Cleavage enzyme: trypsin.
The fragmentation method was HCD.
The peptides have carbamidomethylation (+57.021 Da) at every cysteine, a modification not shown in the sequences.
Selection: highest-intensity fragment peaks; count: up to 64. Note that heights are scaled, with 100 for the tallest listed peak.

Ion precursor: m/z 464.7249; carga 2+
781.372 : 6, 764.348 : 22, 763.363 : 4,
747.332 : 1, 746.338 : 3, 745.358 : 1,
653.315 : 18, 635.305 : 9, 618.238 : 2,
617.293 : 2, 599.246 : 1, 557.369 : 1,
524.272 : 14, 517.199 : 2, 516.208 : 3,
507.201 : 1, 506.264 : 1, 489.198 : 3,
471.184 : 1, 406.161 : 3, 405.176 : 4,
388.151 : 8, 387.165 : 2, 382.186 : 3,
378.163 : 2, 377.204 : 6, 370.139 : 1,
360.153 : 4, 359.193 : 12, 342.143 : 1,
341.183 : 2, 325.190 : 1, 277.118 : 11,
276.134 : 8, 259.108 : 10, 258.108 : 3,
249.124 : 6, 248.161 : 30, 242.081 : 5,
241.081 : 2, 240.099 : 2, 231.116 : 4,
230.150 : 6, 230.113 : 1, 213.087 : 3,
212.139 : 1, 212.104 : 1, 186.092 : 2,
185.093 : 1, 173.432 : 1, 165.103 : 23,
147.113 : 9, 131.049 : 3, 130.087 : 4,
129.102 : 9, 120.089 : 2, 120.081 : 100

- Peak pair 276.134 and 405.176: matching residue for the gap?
  Gap of 129.042 observed, consistent with residue mass 129.043 for glutamate (E).

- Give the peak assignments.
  {"y1": 147.113, "y2": 248.161, "y3": 377.204, "y4": 524.272, "y5": 653.315, "y6": 781.372, "b2": 276.134, "b3": 405.176, "y1-H2O": 129.102, "y1-NH3": 130.087, "y2-H2O": 230.150, "y3-H2O": 359.193, "y4-H2O": 506.264, "y5-H2O": 635.305, "y6-H2O": 763.363, "y6-NH3": 764.348, "y6-H2O++": 382.186, "b2-NH3": 259.108, "b3-H2O": 387.165, "b3-NH3": 388.151, "internal QE-CO": 230.113, "internal QE-H2O": 240.099, "internal EF-CO": 249.124, "internal QE": 258.108, "internal EF": 277.118, "internal EFE": 406.161, "immonium F": 120.081}

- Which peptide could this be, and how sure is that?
  FQEFETK
Estimated probability: 99%

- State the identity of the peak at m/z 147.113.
  At m/z 147.113: y1, corresponding to the last residue (K), charge 1+.

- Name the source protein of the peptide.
  Tudor domain-containing protein 6 (Tdrd6, P61407), residues 674 to 680.